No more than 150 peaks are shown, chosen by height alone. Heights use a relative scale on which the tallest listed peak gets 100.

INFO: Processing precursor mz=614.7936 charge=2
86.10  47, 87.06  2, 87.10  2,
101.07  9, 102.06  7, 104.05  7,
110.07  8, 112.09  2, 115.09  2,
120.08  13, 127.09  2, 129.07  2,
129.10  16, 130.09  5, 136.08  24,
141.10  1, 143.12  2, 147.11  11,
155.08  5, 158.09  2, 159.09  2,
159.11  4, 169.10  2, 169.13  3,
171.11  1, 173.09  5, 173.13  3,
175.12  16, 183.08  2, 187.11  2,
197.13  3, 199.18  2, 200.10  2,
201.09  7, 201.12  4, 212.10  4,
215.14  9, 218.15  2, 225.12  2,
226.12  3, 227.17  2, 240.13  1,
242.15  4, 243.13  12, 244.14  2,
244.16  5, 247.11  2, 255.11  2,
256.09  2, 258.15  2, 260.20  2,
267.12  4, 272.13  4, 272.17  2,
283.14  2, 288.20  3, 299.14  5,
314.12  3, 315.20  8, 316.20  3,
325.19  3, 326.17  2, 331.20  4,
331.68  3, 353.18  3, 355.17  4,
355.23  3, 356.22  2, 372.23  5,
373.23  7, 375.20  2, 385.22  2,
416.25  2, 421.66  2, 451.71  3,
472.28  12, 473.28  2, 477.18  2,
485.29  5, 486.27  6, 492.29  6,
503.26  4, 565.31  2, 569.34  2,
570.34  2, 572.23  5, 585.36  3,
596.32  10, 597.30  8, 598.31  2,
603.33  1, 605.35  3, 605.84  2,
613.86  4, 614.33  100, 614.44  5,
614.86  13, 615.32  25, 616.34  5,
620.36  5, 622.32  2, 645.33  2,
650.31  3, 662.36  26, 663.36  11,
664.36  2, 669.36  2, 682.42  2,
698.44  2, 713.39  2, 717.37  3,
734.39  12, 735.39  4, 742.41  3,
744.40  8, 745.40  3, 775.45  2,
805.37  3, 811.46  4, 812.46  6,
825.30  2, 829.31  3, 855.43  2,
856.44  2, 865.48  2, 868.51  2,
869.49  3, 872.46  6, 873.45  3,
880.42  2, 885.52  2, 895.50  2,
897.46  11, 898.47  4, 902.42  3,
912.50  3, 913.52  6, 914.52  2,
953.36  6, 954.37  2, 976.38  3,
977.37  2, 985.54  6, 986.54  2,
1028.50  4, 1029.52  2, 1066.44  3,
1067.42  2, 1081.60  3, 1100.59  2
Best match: EAMYNQGFIR
Conf.: 0.99
Theoretical neutral mass: 1227.5706 Da; Mass error: +1.6 ppm; Protein: NADH dehydrogenase [ubiquinone] 1 alpha subcomplex subunit 10, mitochondrial (NDUFA10, O95299); Protein positions: 171-180; Taxon: Homo sapiens; Precursor neutral mass: 1227.573 Da; Stretches of unproven order: E1-A2, G7-F8
Peaks accounted for: 86.10 imm L/I, 87.06 imm N, 87.10 imm L/I M+1, 101.07 imm Q, 102.06 a1, 104.05 imm M, 112.09 imm R-NH3, 120.08 imm F, 136.08 imm Y, 158.09 y1-NH3, 173.09 a2, 175.12 y1, 183.08 b2-H2O, 201.09 b2, 288.20 y2, 314.12 b3-H2O, 477.18 b4-H2O, 492.29 y4, 603.33 y5-NH3, 620.36 y5, 717.37 y6-NH3, 734.39 y6, 735.39 y6 M+1, 880.42 y7-NH3, 897.46 y7, 1028.50 y8

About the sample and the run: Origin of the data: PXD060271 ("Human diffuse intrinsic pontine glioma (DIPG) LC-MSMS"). Derived from Homo sapiens. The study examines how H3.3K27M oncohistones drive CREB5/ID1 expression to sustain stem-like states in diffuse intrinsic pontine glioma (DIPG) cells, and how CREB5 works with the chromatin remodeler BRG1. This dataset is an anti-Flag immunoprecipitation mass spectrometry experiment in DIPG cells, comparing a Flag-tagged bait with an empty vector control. Whole cell lysates pulled down with anti-Flag affinity gel; eluates run on SDS-PAGE, Coomassie-stained, all bands excised and in-gel digested; LC-MS/MS on Q Exactive HF; proteins searched against human UniProt at 1% FDR. Conditions of this sample: material: cells; extract: anti-Flag immunoprecipitation. Proteolysis was carried out with trypsin. Mass spectrometer Q Exactive HF, fragmentation HCD.